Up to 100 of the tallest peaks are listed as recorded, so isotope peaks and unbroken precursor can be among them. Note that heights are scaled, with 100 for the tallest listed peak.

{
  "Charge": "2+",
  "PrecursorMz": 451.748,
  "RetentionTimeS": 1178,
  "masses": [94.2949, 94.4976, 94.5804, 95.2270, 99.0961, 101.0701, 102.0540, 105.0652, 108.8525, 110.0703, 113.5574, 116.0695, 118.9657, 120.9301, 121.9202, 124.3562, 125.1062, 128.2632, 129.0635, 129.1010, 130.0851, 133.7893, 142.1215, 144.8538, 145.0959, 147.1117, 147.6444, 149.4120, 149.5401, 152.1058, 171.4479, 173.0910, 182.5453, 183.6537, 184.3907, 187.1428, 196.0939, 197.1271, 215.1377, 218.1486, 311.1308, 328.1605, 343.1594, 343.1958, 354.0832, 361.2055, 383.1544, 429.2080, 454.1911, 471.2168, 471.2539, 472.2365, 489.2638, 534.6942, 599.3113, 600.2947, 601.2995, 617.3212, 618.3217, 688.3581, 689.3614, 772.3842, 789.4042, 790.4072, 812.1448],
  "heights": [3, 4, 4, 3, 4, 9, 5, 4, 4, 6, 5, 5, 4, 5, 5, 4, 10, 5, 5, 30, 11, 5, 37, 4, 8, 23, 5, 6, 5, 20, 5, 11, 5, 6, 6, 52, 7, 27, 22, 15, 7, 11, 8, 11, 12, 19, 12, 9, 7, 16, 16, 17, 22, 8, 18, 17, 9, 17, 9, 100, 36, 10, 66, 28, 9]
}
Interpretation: LTAQQE[Methyl]AK (90%)
Modifications: methylation on E6 | Elemental formula: C38H67N11O14 | Matched intensity: 72% | Bonds covered: 7 of 7 | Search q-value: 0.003 | Protein match: Ribonuclease Y (rny, A5FNQ7) | Residues: 183-190 | Organism: Flavobacterium johnsoniae
Explained peaks: 147.1117 = y1; 218.1486 = y2; 361.2055 = y3; 489.2638 = y4; 617.3212 = y5; 688.3581 = y6; 789.4042 = y7; 215.1377 = b2; 129.1010 = y1-18; 130.0851 = y1-17; 343.1958 = y3-18; 471.2539 = y4-18; 472.2365 = y4-17; 599.3113 = y5-18; 600.2947 = y5-17; 772.3842 = y7-17; 197.1271 = b2-18; 187.1428 = a2; 145.0959 = internal-TA-28; 173.0910 = internal-TA; 328.1605 = internal-AQQ; 343.1594 = internal-QE[Methyl]A; 429.2080 = internal-TAQQ; 471.2168 = internal-AQQE[Methyl]; 101.0701 = Imm-Q; 601.2995 = y5-17 13C; 618.3217 = y5 13C; 689.3614 = y6 13C; 790.4072 = y7 13C

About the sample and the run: In terms of species, the sample is from Flavobacterium johnsoniae UW101. Sample conditions: strain: UW101; material: soluble fraction; extract: SDS-PAGE gel bands, trypsin digest. The digestion used trypsin. Instrument = Orbitrap Fusion Lumos.